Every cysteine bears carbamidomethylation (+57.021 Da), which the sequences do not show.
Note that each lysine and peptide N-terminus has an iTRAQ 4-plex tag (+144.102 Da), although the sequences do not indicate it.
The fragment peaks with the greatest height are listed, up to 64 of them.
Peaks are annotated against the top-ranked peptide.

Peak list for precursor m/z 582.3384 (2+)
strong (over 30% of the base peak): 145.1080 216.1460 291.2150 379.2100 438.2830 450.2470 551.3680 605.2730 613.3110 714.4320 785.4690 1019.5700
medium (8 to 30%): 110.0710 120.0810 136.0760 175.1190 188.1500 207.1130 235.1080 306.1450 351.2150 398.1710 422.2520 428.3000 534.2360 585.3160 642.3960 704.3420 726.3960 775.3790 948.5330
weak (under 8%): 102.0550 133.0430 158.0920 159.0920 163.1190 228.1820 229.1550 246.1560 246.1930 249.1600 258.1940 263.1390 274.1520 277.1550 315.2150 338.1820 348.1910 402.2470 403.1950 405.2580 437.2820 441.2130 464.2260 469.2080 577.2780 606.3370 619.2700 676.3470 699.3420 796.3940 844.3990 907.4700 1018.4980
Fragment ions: y1 +K at 291.2150 | y2 +F at 438.2830 | y3 +L at 551.3680 | y4 +Y at 714.4320 | y5 +A at 785.4690 | y6 +Y at 948.5330 | b1 +A at 216.1460 | b2 +Y at 379.2100 | b3 +A at 450.2470 | b4 +Y at 613.3110 | b5 +L at 726.3960 | a1 at 188.1500 | a2 at 351.2150 | a3 at 422.2520 | a4 at 585.3160 | int. YA-CO at 207.1130 | int. YA at 235.1080 | int. YL-CO at 249.1600 | int. YL at 277.1550 | int. AYL at 348.1910 | int. YAY at 398.1710 | imm(F) at 120.0810 | imm(Y) at 136.0760 | whole tag at 145.1080
Putative peptide: AYAYLFK
Confidence in the match: 0.99
Other candidates: none in contention
Calculated mass: 1162.6630 Da; Matched intensity: 68%; Cleavages seen: 6 of 6; Protein match: Ras-related protein Rab-2A (Rab2a, P53994); Residues: 2-8; Residues whose order the peaks leave open: none

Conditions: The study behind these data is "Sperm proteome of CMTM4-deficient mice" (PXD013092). The sample was taken from Mus musculus. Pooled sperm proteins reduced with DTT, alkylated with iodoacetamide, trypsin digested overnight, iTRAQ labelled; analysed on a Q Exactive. Sample details: material: sperm; itraq mix: Cmtm4 knockout and wild type. Protein cleavage by trypsin. The measurements were made on Q Exactive.